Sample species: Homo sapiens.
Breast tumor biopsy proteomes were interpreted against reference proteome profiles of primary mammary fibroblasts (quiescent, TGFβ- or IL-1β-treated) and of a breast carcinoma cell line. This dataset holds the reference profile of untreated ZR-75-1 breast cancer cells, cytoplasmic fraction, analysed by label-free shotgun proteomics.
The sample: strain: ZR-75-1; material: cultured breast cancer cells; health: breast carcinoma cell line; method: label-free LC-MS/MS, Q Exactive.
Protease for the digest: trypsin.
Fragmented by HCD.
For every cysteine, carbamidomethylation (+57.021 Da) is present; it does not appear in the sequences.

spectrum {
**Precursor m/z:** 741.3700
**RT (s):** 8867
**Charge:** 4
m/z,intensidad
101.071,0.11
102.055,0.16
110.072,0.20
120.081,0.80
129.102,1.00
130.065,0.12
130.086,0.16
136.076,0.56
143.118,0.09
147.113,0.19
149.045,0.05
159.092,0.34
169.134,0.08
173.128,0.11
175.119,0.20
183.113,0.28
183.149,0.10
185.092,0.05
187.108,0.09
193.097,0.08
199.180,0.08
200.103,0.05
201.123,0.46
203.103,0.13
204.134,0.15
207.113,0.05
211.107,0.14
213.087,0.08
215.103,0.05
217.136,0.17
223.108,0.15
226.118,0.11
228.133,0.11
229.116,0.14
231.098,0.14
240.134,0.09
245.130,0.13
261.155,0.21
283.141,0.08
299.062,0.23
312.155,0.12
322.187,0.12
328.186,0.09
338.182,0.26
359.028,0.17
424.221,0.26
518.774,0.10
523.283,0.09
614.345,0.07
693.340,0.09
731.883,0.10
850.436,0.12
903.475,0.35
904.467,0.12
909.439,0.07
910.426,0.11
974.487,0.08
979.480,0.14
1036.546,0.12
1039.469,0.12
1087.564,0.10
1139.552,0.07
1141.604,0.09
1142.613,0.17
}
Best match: EVTEFGNKYWLMLNEKEAQQVYGGK with an M+1 precursor
Estimated confidence: 0.85
Other contenders: nothing close
Mods: none | Calculated mass: 2960.4378 Da | Share of listed intensity explained: 49% | Protein: Prostaglandin E synthase 2 (PTGES2, Q9H7Z7) | Protein positions: 201-225 | Organism: Homo sapiens | Neutral mass: 2961.451 Da (M+1 peak) | Residues whose order the peaks leave open: E1-V2, T3-K16, A18-Q20
Explained peaks: 147.113 y1, 204.134 y2, 261.155 y3, 424.221 y4, 523.283 y5, 850.436 y8, 979.480 y9, 229.116 b2, 129.102 y1-H2O, 130.086 y1-NH3, 187.108 y2-NH3, 211.107 b2-H2O, 312.155 b3-H2O, 102.055 a1, 201.123 a2, 101.071 immonium Q, 120.081 immonium F, 136.076 immonium Y, 159.092 immonium W